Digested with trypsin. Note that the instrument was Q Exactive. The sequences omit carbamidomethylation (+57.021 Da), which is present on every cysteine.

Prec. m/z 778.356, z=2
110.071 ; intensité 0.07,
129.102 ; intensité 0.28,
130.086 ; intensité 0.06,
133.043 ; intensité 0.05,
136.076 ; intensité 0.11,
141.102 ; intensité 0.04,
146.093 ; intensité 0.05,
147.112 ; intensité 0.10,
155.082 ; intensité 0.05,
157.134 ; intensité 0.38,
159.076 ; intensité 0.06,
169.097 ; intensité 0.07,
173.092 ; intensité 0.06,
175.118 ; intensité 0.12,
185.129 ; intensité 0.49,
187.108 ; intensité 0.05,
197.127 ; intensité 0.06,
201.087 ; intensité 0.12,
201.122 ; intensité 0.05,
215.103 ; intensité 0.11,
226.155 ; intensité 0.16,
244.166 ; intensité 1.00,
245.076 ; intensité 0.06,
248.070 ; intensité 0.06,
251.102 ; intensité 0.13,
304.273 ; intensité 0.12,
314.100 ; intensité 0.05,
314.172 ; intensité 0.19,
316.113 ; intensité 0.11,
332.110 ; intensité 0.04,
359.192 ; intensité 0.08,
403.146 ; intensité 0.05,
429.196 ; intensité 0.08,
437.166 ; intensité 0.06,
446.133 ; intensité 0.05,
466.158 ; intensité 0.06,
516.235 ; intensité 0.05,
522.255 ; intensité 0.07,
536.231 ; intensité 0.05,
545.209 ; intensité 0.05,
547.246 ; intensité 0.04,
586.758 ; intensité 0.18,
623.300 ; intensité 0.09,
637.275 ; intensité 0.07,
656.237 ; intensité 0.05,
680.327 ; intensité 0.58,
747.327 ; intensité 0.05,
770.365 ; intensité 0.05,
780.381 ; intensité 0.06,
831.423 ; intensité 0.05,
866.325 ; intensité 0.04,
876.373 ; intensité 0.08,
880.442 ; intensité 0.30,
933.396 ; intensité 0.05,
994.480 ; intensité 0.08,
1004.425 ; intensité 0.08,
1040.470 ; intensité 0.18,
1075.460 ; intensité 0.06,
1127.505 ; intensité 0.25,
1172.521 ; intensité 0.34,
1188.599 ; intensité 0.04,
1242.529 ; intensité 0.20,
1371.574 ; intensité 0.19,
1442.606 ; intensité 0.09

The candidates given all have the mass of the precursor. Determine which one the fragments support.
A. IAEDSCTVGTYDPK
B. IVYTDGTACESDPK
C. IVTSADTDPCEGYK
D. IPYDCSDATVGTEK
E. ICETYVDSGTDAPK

A (IAEDSCTVGTYDPK). Ion matches (b and y): 18 for A, 4 for B, 2 for C, 2 for D and 3 for E.

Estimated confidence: almost certain
Peak annotations: 129.102 [y1-18], 130.086 [y1-17], 133.043 [imm. C(cam)], 136.076 [imm. Y], 147.112 [y1], 157.134 [a2], 159.076 [int GT], 173.092 [int AE-28], 185.129 [b2], 201.087 [int AE], 201.122 [int TV], 226.155 [y2-18], 244.166 [y2], 245.076 [int ED], 248.070 [int SC], 314.100 [int EDS-18], 314.172 [b3], 316.113 [int AED], 332.110 [int EDS], 359.192 [y3], 403.146 [int AEDS], 429.196 [b4], 437.166 [int GTYD], 516.235 [b5], 522.255 [y4], 623.300 [y5], 680.327 [y6], 876.373 [b8], 880.442 [y8], 933.396 [b9], 1040.470 [y9], 1127.505 [y10], 1242.529 [y11], 1371.574 [y12], 1442.606 [y13]